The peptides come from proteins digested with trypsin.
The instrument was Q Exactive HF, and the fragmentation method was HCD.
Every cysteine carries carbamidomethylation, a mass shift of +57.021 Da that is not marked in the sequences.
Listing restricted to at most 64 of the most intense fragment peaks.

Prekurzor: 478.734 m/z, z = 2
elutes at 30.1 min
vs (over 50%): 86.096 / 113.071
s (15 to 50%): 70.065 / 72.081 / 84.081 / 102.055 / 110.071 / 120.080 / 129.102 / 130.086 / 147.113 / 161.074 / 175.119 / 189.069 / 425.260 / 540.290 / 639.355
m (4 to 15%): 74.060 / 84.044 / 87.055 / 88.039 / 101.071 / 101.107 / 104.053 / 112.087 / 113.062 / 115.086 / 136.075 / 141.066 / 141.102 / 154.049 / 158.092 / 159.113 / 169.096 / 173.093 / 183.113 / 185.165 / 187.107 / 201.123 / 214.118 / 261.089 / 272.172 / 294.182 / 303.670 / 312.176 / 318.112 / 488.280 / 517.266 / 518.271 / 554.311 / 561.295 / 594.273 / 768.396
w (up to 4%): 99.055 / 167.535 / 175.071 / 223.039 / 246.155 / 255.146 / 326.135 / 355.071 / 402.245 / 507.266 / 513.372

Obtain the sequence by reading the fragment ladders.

Precursor: m/z 478.734; charge: 2+; neutral mass: 955.453 Da.

With water plus a proton (19.018) as the starting point, the y ladder from the C-terminus reads:
y1 175.119: +156.101 = R
y2 312.176: +137.057 = H
y3 425.260: +113.084 = L/I
y4 540.290: +115.030 = D
y5 639.355: +99.065 = V
y6 768.396: +129.041 = E
The last y ion falls 188.06 short of MH+, which corresponds to perhaps G + M, or S + T (order unknown)

Beginning at a proton (1.007), read the b ions from the N-terminus:
b2 189.069: +188.062 = perhaps G + M, or S + T (order unknown)
b3 318.112: +129.043 = E

Sequence with mass gaps: [gap 188.062]EVDLHR. Read L as L or I.

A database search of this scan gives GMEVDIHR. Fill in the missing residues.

- GM: calculated 188.062, observed 188.062
Peptide mass: 955.455 Da (calculated).

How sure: confident, 99%
Identified fragments: 72.081 V immonium, 84.044 E-18 immonium, 86.096 L/I immonium, 88.039 D immonium, 102.055 E immonium, 104.053 M immonium, 110.071 H immonium, 112.087 R-17 immonium, 158.092 y1-17, 161.074 a2, 175.119 y1, 189.069 b2, 261.089 int ME, 312.176 y2, 318.112 b3, 425.260 y3, 540.290 y4, 639.355 y5, 768.396 y6